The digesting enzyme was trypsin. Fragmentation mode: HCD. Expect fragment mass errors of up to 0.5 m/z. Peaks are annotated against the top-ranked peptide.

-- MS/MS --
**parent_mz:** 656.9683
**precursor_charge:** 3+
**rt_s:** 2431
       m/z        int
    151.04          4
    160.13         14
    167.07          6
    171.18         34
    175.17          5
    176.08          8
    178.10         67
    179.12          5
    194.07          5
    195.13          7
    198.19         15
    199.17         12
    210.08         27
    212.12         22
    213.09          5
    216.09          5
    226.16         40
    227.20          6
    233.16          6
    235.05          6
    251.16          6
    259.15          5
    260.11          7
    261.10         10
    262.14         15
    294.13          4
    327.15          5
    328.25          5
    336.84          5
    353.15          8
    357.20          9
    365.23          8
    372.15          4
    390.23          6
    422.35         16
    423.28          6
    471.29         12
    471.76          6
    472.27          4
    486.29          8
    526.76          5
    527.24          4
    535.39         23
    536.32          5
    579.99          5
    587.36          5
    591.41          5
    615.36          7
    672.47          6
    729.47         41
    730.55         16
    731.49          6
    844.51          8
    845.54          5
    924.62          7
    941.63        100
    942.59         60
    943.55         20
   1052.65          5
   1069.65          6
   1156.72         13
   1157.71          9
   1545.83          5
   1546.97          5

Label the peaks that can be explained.
175.17 (y1) | 262.14 (y2) | 422.35 (y3) | 535.39 (y4) | 672.47 (y5) | 336.84 (y5(2+)) | 729.47 (y6) | 365.23 (y6(2+)) | 844.51 (y7) | 941.63 (y8) | 471.29 (y8(2+)) | 1069.65 (y9) | 1156.72 (y10) | 1545.83 (y13) | 1052.65 (y9-17) | 171.18 (a2) | 423.28 (y3+i) | 536.32 (y4+i) | 730.55 (y6+i) | 845.54 (y7+i) | 942.59 (y8+i) | 1157.71 (y10+i) | 1546.97 (y13+i)

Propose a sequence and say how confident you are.
VVPQMEESQPDGHLC[Carbamidomethyl]SR
Confidence: confident, 99%

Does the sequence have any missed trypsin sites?
No missed cleavages.

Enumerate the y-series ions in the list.
y1, y2, y3, y4, y5, y6, y7, y8, y9, y10 and y13.